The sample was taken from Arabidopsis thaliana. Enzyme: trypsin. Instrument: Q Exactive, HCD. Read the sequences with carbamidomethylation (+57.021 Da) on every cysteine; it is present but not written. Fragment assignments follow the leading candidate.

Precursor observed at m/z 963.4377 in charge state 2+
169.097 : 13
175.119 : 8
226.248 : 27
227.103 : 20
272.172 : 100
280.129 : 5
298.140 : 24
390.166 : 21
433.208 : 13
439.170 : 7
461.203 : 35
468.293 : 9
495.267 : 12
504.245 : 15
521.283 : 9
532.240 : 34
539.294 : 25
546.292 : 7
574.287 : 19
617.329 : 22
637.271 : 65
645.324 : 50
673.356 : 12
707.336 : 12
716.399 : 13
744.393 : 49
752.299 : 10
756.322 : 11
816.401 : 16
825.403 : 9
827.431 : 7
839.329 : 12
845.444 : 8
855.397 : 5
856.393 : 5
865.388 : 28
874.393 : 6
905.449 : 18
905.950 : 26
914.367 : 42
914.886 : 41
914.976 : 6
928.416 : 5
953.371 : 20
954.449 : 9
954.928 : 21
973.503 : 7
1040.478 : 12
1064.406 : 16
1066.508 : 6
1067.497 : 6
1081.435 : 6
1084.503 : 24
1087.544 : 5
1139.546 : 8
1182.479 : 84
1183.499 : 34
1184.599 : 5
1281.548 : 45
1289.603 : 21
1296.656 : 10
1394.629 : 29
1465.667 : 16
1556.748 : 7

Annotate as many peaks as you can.
175.12 [y1+ +R]; 272.17 [y2+ +P]; 439.17 [y3+ +S(ph)]; 637.27 [y5+ +PT]; 752.30 [y6+ +D]; 839.33 [y7+ +S]; 953.37 [y8+ +N]; 1081.44 [y9+ +Q]; 1182.48 [y10+ +T]; 1281.55 [y11+ +V]; 1394.63 [y12+ +L]; 1465.67 [y13+ +A]; 169.10 [b2+ +AP]; 298.14 [b3+ +E]; 461.20 [b4+ +Y]; 532.24 [b5+ +A]; 645.32 [b6+ +L]; 744.39 [b7+ +V]; 845.44 [b8+ +T]; 973.50 [b9+ +Q]; 1087.54 [b10+ +N]; 1289.60 [b12+ +SD]; 539.29 [y5-H3PO4+]; 855.40 [y8-H3PO4+]; 1064.41 [y9-NH3+]; 1084.50 [y10-H3PO4+]; 1296.66 [y12-H3PO4+]; 280.13 [b3-H2O+]; 827.43 [b8-H2O+]; 433.21 [a4+]; 504.25 [a5+]; 617.33 [a6+]; 716.40 [a7+]; 954.93 [parent-NH3++]; 227.10 [int PE]; 390.17 [int PEY]; 574.29 [int PEYAL]; 673.36 [int PEYALV]; 856.39 [y8-H3PO4+ isotope]

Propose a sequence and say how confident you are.
#1 APEYALVTQNSDPTS(ph)PR | 0.98

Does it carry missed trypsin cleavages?
There are none.

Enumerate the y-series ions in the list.
y1, y2, y3, y5, y6, y7, y8, y9, y10, y11, y12 and y13.

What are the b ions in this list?
b2, b3, b4, b5, b6, b7, b8, b9, b10 and b12.

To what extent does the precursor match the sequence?
Computed m/z 963.4357, giving +2.1 ppm error.